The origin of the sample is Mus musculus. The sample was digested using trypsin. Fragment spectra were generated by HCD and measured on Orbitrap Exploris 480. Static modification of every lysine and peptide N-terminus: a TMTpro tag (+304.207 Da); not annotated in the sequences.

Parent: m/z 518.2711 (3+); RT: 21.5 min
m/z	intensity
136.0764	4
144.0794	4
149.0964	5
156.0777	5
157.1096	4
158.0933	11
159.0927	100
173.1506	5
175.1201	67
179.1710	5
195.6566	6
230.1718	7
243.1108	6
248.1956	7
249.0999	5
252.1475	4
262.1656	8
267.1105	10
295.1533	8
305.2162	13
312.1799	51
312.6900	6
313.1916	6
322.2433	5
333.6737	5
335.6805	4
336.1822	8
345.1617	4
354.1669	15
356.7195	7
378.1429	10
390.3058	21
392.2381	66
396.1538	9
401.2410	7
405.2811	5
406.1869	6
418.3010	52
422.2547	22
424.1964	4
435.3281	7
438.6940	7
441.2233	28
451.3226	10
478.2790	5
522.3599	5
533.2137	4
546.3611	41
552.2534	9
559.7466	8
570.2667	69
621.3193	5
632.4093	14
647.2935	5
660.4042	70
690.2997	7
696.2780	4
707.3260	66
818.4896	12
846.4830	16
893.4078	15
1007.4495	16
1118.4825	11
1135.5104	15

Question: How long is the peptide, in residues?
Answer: Number of residues: 9.

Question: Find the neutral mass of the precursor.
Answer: Using (m/z − 1.00728) × 3, the mass is 1551.791 Da.

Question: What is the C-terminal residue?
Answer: Residue: arginine (R).

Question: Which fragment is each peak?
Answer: 157.1096: y1-H2O; 158.0933: y1-NH3; 159.0927: Imm-W; 175.1201: y1; 243.1108: internal-QN; 249.0999: internal-HE-H2O; 267.1105: internal-HE; 295.1533: y2-NH3; 305.2162: tag ion; 312.1799: y2; 345.1617: y5-H2O^2; 354.1669: y5^2; 378.1429: internal-HEE-H2O; 390.3058: a1; 396.1538: internal-HEE; 418.3010: b1; 424.1964: y3-NH3; 438.6940: y6-NH3^2; 441.2233: y3; 533.2137: internal-HEEH; 546.3611: b2; 552.2534: y4-H2O; 559.7466: y8-NH3^2; 570.2667: y4; 621.3193: b7^2; 632.4093: a3; 660.4042: b3; 690.2997: y5-NH3; 707.3260: y5; 818.4896: a4; 846.4830: b4; 893.4078: y6; 1007.4495: y7; 1118.4825: y8-NH3; 1135.5104: y8

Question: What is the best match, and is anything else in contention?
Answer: IQNWHEEHR, secure

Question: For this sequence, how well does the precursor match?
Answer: Calculation gives m/z 518.2695, hence an error of +3.1 ppm.

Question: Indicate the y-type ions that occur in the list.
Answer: y1, y2, y3, y4, y5, y6, y7 and y8.

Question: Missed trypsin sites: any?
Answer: Missed sites: 0.

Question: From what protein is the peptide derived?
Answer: Radixin (Rdx, P26043), residues 172 to 180.